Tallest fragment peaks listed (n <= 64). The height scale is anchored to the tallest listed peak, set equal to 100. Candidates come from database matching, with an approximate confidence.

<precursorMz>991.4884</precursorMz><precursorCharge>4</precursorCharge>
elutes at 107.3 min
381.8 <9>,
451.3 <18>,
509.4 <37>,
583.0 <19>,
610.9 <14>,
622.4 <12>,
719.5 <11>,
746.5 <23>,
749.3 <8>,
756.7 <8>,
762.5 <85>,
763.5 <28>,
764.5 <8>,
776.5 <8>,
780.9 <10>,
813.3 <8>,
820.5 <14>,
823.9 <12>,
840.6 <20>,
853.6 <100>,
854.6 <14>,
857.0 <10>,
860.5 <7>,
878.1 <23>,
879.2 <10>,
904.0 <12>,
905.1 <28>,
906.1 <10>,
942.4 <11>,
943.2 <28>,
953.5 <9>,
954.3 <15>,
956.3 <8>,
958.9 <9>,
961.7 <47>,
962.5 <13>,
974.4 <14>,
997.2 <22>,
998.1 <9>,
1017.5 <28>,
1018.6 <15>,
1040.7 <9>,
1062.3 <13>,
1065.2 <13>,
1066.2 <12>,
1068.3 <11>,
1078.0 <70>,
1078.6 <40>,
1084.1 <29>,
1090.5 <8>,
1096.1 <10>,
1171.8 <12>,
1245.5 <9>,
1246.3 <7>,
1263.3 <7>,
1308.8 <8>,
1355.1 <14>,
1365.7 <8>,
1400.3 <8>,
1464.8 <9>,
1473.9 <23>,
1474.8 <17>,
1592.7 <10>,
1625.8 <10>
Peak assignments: y1+ +K(tmtpro) = 451.3; y4+ +PDV = 762.5; y4++ = 381.8; y7+ +PSA = 1017.5; y7++ = 509.4; y8++ +F = 583.0; y13++ = 878.1; y17++ = 1078.0; b3+ +(tmtpro)-IGF = 622.4; b9+ = 1308.8; b14++ = 961.7; b15++ +A = 997.2; b16++ +S = 1040.7; b22++ = 1400.3; b23++ +F = 1473.9; b17-H2O++ = 1096.1; b23-H2O++ = 1464.8; b4+ or y10++ = 719.5; y12++ or a5+ = 820.5; y4+ 13C = 763.5; y7+ 13C = 1018.6
Plausible peptides:
* (tmtpro)-IGFPETTEEELEEIASEN(deam)SDC(cam)IFPSAPDVK(tmtpro) (very likely, 85%)
* other (long shot, 15%)
Modified residues: a TMTpro tag on the N-terminus, deamidation on N18, carbamidomethylation on C21 and a TMTpro tag on K30
Monoisotopic mass: 3961.9164 Da
Precursor error: +2.0 ppm
Matched intensity: 44%

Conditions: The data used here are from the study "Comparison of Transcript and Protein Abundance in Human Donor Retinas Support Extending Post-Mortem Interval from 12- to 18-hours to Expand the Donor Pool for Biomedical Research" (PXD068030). Organism(s): Homo sapiens. Sample details: material: retina (macular punch inferior to fovea); mixed in multiplex: post-mortem interval 12 h and 18 h, 7 donors; fraction: high pH fraction 21% acetonitrile. Proteins were digested with trypsin. Fragment spectra were generated by CID and measured on Orbitrap Eclipse. Low-resolution MS/MS; allow 0.5 m/z on fragment masses.